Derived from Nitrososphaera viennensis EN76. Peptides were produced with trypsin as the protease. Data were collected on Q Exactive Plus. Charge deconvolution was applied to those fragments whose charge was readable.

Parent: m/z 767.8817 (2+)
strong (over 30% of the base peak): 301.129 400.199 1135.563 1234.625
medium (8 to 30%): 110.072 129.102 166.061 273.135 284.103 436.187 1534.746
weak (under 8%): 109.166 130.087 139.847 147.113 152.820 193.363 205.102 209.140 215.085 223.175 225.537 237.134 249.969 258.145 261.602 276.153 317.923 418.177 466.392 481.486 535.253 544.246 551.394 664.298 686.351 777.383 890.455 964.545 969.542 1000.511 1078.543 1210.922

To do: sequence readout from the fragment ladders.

The 2+ precursor ion, m/z 767.8817, has neutral mass 1533.749 Da.

Stepping through the y ions from the C-terminus, beginning from water plus a proton (19.018):
y1 147.113: +128.095 = K
y2 276.153: +129.040 = E
y3 436.187: +160.034 = C(+57.02)
y4 535.253: +99.066 = V
y5 664.298: +129.045 = E
y6 777.383: +113.085 = L/I
y7 890.455: +113.072 = L/I
y9 1078.543: +188.088 = a gap that fits S + T (order open)
y10 1135.563: +57.020 = G
y11 1234.625: +99.062 = V
The gap from the last y ion to the whole peptide (MH+) is 300.13, which corresponds to a gap that fits H + Y, or N + W (order open)

b series (read from the N-terminus; start 1.007, a proton):
b2 301.129: +300.122 = a gap that fits H + Y, or N + W (order open)
b3 400.199: +99.070 = V
b5 544.246: +144.047 = a gap that fits G + S (order open)
b ion 1000.511: +456.265 = a stretch that the mass alone does not identify

b 544.246 plus y 1078.543 differs from the neutral mass plus two protons by 87.03 = S
b 544.246 plus y 890.455 differs from the neutral mass plus two protons by 101.06 = T

From these steps alone: [300.122 Da]VGSTLLEVC[Carbamidomethyl]EK. I and L are not distinguished.

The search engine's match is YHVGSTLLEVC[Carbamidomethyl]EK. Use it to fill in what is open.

- YH: calculated 300.122, observed 300.122
Total: 1533.750 Da calculated, 1533.749 Da from the precursor.

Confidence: 99%
Annotation:
- 110.072: H immonium
- 129.102: y1-18
- 130.087: y1-17
- 147.113: y1
- 209.140: internal HV-28
- 237.134: internal HV
- 258.145: y2-18
- 273.135: a2
- 276.153: y2
- 301.129: b2
- 400.199: b3
- 418.177: y3-18
- 436.187: y3
- 535.253: y4
- 544.246: b5
- 664.298: y5
- 686.351: y12(2+)
- 777.383: y6
- 890.455: y7
- 1000.511: b9
- 1078.543: y9
- 1135.563: y10
- 1234.625: y11
- 1534.746: parent